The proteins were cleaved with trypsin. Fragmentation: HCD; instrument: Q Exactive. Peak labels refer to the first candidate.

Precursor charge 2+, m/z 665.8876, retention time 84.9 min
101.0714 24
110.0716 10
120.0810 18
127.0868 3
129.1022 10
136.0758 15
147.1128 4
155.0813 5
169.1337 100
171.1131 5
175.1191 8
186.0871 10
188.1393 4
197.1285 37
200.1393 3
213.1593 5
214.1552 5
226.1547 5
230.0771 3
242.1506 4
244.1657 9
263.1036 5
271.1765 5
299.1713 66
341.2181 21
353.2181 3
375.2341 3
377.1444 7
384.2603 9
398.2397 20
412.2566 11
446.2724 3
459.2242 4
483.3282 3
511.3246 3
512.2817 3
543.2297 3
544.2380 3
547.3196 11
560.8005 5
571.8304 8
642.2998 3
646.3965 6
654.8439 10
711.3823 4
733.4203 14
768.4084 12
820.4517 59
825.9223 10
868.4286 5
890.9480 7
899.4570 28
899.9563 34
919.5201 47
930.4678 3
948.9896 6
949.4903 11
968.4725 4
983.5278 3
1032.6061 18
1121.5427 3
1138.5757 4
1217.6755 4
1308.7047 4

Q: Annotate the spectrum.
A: 175.1191 -> y1, 375.2341 -> y3, 446.2724 -> y4, 547.3196 -> y5, 733.4203 -> y7, 820.4517 -> y8, 919.5201 -> y9, 1032.6061 -> y10, 1217.6755 -> y12, 171.1131 -> b2, 299.1713 -> b3, 412.2566 -> b4, 511.3246 -> b5, 571.8304 -> y11-H2O^2+, 271.1765 -> a3, 384.2603 -> a4, 483.3282 -> a5, 341.2181 -> int(QIV), 398.2397 -> int(GQIV), 101.0714 -> immonium Q

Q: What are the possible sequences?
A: IGQIVSSVTASLR
Confidence: secure, 99%
Other candidates: none found

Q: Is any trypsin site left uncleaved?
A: Count: 0.